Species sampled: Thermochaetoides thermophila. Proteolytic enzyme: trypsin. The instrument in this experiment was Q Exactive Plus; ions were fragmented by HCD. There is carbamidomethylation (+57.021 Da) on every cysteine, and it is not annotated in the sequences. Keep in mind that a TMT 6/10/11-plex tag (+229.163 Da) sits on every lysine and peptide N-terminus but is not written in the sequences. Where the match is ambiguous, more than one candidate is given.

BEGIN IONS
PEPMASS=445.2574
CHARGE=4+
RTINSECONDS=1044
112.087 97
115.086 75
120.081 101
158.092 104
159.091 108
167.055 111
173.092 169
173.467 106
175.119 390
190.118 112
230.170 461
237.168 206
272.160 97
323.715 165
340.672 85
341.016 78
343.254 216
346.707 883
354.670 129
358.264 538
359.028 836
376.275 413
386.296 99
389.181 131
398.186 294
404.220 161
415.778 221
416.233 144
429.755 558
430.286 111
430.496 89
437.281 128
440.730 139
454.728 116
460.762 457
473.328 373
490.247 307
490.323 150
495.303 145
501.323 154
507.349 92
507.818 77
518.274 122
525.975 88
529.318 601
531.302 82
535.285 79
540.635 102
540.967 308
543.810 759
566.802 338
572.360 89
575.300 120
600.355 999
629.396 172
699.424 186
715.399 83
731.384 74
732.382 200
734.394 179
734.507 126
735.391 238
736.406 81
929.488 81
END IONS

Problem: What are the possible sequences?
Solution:
  LFRPDLN(+0.98)CKR, probability 99%

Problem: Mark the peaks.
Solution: 112.087 is imm(R-NH3), 120.081 is imm(F), 158.092 is y1-NH3, 175.119 is y1, 230.170 is cleaved tag, 323.715 is b3++, 343.254 is b1, 346.707 is y3++, 404.220 is y4++, 429.755 is b5++, 460.762 is y5++, 490.323 is b2, 518.274 is y6++, 543.810 is b7++, 566.802 is y7++, 629.396 is b3-NH3

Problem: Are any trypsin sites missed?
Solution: The enzyme failed to cut after K9, giving a count of 1.

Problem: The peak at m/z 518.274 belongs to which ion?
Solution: It is y6++ at m/z 518.274: the last 6 residues (DLNCKR), charge 2+.

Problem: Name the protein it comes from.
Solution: Branched-chain-amino-acid aminotransferase (CTHT_0062930, G0SE93, Chaetomium thermophilum), residues 131 to 140.